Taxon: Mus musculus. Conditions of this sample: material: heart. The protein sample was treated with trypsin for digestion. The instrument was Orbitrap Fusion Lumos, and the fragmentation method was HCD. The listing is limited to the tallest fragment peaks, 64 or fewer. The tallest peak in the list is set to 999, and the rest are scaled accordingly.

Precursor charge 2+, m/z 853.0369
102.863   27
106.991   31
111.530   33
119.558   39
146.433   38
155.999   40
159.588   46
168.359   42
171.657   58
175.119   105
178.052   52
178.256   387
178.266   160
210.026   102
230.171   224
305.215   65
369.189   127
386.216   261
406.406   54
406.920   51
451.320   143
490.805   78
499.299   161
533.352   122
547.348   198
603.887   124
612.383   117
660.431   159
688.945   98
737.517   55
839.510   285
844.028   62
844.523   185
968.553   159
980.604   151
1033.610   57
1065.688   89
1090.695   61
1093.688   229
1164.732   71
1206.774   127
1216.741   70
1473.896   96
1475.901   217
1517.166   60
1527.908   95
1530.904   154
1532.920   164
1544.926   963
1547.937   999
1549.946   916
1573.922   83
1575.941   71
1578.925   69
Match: [TMTpro]-K[TMTpro]ENIILGPGR (prob. 65%); alternatively [TMTpro]-K[TMTpro]ENILLGPGR (prob. 35%)
The sequence fits with Ile and with Leu.
Measured neutral mass: 1704.059 Da
Ions assigned, assuming the first:
y8: 839.510
y4: 386.216
b4: 1093.688
parent-17^2: 844.523
y5: 499.299
b6^2: 660.431
y9: 968.553
b3: 980.604
b5: 1206.774
y4-17: 369.189
b5^2: 603.887
y6: 612.383
y1: 175.119
b7^2: 688.945
a4: 1065.688
tag ion: 305.215
parent-18^2: 844.028
b1: 737.517